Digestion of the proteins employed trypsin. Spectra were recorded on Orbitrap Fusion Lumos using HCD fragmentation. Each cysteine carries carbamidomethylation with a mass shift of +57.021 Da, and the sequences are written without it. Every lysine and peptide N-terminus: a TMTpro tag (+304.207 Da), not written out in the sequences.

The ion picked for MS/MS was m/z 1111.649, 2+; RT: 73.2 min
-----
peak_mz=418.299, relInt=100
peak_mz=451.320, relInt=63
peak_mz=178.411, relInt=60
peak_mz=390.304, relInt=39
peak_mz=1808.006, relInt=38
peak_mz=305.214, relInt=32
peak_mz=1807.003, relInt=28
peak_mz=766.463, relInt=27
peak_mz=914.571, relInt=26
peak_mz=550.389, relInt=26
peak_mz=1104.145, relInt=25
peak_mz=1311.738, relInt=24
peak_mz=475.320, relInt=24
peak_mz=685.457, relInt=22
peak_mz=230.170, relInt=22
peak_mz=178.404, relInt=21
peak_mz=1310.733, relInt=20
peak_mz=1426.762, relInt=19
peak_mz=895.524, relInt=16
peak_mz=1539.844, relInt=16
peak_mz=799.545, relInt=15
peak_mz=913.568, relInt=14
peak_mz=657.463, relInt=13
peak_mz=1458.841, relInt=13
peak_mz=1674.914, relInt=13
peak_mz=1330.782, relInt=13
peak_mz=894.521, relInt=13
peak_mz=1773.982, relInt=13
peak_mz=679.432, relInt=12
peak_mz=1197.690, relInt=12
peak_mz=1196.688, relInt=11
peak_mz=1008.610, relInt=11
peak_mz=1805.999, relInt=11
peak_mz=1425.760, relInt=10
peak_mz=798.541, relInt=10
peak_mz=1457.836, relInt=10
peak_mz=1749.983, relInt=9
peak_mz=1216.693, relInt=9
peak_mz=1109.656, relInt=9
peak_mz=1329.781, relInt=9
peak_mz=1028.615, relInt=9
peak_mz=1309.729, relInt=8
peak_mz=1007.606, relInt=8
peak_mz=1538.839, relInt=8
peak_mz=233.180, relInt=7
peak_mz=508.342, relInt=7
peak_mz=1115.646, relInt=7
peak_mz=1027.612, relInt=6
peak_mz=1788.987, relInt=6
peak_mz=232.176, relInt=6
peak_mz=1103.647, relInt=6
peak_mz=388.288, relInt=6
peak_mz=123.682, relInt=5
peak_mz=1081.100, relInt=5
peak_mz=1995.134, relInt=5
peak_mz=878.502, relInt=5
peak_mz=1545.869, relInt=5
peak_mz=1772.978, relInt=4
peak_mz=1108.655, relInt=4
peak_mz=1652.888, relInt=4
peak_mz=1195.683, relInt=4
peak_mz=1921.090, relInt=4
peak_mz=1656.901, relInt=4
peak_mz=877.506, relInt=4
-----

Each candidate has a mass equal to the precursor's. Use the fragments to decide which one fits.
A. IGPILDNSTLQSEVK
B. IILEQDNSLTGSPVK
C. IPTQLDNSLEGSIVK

Answer: A (IGPILDNSTLQSEVK). b and y ions matched in the spectrum: 15 for A, 3 for B and 3 for C.

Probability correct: 0.99
Annotated peaks:
305.214,cleaved tag
390.304,a1
418.299,b1
451.320,y1
475.320,b2
550.389,y2
657.463,a4
679.432,y3
685.457,b4
766.463,y4
798.541,b5
894.521,y5
913.568,b6
1007.606,y6
1027.612,b7
1108.655,y7
1195.683,y8
1197.690,b9-H2O
1309.729,y9
1311.738,b10-NH3